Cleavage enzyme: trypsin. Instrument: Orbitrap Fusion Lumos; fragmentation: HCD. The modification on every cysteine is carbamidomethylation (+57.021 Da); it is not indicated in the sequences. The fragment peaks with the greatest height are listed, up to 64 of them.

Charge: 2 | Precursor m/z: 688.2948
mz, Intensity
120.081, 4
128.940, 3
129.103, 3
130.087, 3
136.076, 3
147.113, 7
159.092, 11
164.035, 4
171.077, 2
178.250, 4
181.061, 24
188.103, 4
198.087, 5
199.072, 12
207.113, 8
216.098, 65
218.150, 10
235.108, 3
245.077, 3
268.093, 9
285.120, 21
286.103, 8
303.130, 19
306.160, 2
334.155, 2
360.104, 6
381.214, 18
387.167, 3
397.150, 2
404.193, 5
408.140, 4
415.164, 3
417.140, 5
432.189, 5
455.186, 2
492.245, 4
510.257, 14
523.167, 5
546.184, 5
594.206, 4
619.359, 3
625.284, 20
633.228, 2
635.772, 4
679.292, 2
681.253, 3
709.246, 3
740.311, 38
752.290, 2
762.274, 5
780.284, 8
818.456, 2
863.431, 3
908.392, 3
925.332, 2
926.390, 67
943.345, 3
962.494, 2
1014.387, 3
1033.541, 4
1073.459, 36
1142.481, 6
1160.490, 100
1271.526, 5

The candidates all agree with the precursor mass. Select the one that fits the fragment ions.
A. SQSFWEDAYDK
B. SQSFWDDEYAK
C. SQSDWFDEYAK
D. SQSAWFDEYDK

B fits best. Ion types: b and y; matched: 7 for A, 11 for B, 9 for C and 5 for D.

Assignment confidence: almost certain
Fragment annotation: {"y1 +K": 147.113, "y2 +A": 218.150, "y3 +Y": 381.214, "y4 +E": 510.257, "y5 +D": 625.284, "y6 +D": 740.311, "y7 +W": 926.390, "y8 +F": 1073.459, "y9 +S": 1160.490, "b2 +SQ": 216.098, "b3 +S": 303.130, "y1-H2O": 129.103, "y1-NH3": 130.087, "y4-H2O": 492.245, "y7-NH3++": 455.186, "y9-H2O": 1142.481, "y10-NH3": 1271.526, "y10-H2O++": 635.772, "b2-H2O": 198.087, "b2-NH3": 199.072, "b3-H2O": 285.120, "b3-NH3": 286.103, "b4-H2O": 432.189, "a2": 188.103, "parent-H2O++": 679.292, "internal SF-CO": 207.113, "internal SF": 235.108, "internal DE": 245.077, "internal FW": 334.155, "internal DDE": 360.104, "internal DEY": 408.140, "internal WDD": 417.140, "internal DDEY": 523.167, "internal WDDE": 546.184, "imm(F)": 120.081, "imm(Y)": 136.076, "imm(W)": 159.092}
Further peaks fit a co-eluting peptide: IAATHAGLTVGEDGASHQAVEDVTLMR (4+), giving y2 306.160, y5 619.359, y7 863.431, y8 962.494, y9 1033.541